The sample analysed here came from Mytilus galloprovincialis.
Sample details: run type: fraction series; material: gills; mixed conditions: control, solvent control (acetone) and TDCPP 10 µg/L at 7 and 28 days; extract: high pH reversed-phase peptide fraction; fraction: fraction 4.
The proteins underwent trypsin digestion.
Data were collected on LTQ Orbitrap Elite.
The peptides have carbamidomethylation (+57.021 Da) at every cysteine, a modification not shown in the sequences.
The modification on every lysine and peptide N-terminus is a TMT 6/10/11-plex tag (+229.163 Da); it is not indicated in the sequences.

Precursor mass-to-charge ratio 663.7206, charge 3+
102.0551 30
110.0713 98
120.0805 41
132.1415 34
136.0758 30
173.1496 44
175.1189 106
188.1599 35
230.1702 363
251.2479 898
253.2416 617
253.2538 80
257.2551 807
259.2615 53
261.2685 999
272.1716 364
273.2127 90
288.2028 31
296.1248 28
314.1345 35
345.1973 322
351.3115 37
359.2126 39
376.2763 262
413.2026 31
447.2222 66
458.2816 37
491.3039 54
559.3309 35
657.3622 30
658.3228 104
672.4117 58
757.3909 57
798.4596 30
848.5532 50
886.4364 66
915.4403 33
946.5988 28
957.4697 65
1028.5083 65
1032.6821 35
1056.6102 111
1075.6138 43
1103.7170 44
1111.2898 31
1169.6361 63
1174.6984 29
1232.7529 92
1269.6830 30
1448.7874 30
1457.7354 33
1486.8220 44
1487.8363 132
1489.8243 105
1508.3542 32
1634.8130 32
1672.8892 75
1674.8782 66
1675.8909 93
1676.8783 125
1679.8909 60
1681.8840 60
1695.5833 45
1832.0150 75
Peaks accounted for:
376.2763 y1+
491.3039 y2+
848.5532 y3+
1032.6821 y5+
1103.7170 y6+
1232.7529 y7+
345.1973 b1+
658.3228 b4+
757.3909 b5+
886.4364 b6+
957.4697 b7+
1028.5083 b8+
102.0551 immonium E
230.1702 whole tag
Best candidate: DPSEVEAALKDK, 99%
Mods: only the fixed ones
Formula: C79[13C]12H152N17[15N]3O28
Calculated mass: 1988.1399 Da
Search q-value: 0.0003
Protein match: Nucleolin (MGAL_10B047439, A0A8B6EPX2)
Location: 372-383
Organism: Mytilus galloprovincialis